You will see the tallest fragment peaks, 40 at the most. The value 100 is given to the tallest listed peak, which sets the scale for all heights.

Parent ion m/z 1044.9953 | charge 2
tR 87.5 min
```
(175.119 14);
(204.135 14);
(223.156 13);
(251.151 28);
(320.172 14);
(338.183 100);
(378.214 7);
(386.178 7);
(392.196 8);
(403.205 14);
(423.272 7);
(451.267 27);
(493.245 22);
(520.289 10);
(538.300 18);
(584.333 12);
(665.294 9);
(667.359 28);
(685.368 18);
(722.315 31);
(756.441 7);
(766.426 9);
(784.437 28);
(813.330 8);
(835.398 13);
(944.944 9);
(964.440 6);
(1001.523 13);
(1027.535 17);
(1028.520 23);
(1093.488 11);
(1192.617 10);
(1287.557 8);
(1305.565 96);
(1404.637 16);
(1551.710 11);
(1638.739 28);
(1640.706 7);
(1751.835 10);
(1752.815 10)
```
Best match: TVHLSFVPDEEIGGDTGMGK (0.90)
Modified residues: none
Theoretical neutral mass: 2087.9834 Da
Precursor mass error: -3.5 ppm
Matched intensity: 81%
Bond coverage: 14 of 19
Measured neutral mass: 2087.976 Da
Residues the ladder does not order: T1-V2, P8-D9, G14-D15, G17-M18, G19-K20
Peak identities:
y2: 204.135
internal HL-CO: 223.156
internal HL: 251.151
b3-H2O: 320.172
b3: 338.183
y4: 392.196
a4: 423.272
b4: 451.267
y5: 493.245
b5-H2O: 520.289
b5: 538.300
y7: 665.294
b6-H2O: 667.359
b6: 685.368
y8: 722.315
a7: 756.441
b7-H2O: 766.426
b7: 784.437
y9: 835.398
y18(2+): 944.944
y10: 964.440
y11: 1093.488
y13-H2O: 1287.557
y13: 1305.565
y14: 1404.637
y15: 1551.710
y16: 1638.739
y17: 1751.835

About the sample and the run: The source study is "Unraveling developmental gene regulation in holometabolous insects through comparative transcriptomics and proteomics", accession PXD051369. In terms of species, the sample is from Bombyx mori. Sample conditions: material: whole animal; time: pupa, day 3 post-pupation; stage: pupa. Digestion of the proteins employed trypsin. Precursors were fragmented using HCD; instrument: Orbitrap Exploris 480.